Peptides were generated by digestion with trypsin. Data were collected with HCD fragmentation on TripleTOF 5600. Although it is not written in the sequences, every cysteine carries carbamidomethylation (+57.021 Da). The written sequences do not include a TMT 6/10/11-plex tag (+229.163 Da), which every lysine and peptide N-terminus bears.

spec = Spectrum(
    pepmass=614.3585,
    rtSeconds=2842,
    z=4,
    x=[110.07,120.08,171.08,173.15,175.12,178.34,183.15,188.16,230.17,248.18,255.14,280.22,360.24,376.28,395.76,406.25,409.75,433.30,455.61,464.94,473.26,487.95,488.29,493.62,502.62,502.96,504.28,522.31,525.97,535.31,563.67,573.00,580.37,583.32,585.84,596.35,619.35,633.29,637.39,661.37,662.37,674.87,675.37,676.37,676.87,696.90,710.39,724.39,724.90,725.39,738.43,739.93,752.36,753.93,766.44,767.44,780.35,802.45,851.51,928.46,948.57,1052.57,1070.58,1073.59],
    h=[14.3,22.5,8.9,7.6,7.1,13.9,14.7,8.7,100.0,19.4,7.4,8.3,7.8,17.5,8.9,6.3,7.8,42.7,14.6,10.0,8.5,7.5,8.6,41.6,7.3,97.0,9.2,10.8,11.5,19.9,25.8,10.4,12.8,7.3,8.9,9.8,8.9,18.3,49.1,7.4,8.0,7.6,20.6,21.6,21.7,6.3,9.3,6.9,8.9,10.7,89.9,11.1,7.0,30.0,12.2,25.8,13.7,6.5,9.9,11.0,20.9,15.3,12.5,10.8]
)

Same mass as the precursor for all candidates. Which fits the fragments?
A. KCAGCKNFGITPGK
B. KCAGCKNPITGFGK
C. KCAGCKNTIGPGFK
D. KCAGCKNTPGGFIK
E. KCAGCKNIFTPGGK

Answer: B

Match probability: 99%
Ion assignments:
y1: 376.28
y2: 433.30
y3: 580.37
y4: 637.39
y5: 738.43
y6: 851.51
y7: 948.57
b3++: 409.75
b6++: 696.90
b6+++: 464.94
b7++: 753.93
b7+++: 502.96
b8++: 802.45
b8+++: 535.31
b9+++: 573.00
imm F: 120.08
cleaved tag: 230.17